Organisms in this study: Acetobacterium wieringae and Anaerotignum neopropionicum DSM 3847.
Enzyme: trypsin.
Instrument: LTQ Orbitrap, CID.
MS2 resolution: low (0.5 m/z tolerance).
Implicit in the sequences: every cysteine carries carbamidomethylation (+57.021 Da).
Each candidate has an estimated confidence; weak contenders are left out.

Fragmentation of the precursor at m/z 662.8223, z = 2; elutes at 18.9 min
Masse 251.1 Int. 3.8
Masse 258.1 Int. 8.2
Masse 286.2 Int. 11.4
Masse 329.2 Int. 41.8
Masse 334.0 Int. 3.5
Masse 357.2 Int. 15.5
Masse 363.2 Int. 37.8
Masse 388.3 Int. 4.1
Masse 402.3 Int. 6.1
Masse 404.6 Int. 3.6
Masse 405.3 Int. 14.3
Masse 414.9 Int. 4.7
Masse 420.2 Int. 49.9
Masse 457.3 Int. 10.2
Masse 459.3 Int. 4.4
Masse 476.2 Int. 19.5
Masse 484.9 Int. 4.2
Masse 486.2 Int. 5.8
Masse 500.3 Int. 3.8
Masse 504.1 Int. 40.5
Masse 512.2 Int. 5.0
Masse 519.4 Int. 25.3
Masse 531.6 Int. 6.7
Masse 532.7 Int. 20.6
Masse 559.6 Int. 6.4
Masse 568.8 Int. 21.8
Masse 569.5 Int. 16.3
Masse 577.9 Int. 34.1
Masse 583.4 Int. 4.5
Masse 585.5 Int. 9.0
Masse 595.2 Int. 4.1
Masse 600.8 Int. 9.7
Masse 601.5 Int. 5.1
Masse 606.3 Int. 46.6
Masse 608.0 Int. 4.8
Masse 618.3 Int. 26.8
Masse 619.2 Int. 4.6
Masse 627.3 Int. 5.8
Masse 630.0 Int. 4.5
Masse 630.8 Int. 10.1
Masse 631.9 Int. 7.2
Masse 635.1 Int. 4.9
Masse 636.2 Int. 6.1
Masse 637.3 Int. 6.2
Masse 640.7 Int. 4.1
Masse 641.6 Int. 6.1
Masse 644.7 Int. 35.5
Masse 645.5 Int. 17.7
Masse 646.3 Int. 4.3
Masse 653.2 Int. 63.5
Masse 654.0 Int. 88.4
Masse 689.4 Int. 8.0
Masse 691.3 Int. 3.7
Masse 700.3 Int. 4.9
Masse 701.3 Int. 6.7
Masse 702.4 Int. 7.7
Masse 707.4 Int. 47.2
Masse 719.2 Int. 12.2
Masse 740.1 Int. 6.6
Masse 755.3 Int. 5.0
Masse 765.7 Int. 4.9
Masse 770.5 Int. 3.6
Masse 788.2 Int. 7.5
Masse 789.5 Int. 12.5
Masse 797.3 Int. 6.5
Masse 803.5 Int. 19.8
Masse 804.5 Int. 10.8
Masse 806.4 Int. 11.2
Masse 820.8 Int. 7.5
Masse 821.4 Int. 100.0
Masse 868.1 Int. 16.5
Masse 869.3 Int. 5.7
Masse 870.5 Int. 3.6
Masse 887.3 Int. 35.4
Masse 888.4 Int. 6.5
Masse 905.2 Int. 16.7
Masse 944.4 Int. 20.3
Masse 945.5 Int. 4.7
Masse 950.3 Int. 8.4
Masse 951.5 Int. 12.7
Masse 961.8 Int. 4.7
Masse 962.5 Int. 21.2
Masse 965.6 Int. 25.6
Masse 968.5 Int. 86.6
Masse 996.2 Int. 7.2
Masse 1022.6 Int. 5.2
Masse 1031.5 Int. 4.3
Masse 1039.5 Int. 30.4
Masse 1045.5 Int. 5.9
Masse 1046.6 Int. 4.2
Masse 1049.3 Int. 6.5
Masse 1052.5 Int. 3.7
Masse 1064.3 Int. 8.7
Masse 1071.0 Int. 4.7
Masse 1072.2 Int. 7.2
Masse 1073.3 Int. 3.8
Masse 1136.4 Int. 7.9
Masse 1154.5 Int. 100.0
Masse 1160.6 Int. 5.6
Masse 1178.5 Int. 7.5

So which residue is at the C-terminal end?
Lysine, K.

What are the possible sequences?
1) AVDAFNTSVGSEK - confident, 99%

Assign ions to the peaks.
258.1 [a3 or y2-H2O] | 286.2 [b3] | 329.2 [a4] | 357.2 [b4] | 363.2 [y3] | 420.2 [y4] | 486.2 [b5-H2O] | 504.1 [b5] | 519.4 [y5] | 568.8 [y11-H2O²⁺] | 577.9 [y11²⁺] | 606.3 [y6] | 618.3 [b6] | 619.2 [b6 iso1] | 654.0 [precursor-H2O²⁺] | 689.4 [y7-H2O] | 691.3 [a7] | 701.3 [b7-H2O] | 707.4 [y7] | 803.5 [y8-H2O] | 804.5 [y8-H2O iso1] | 806.4 [b8] | 821.4 [y8] | 944.4 [b10-H2O] | 951.5 [y9-NH3] | 962.5 [b10] | 968.5 [y9] | 1022.6 [y10-NH3] | 1031.5 [b11-H2O] | 1039.5 [y10] | 1154.5 [y11] | 1160.6 [b12-H2O] | 1178.5 [b12]

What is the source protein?
Extracellular solute-binding protein (LNN31_18085, A0ABY6HDQ6, Acetobacterium wieringae), residues 54 to 66 (not unique: other genes encoding it, 2).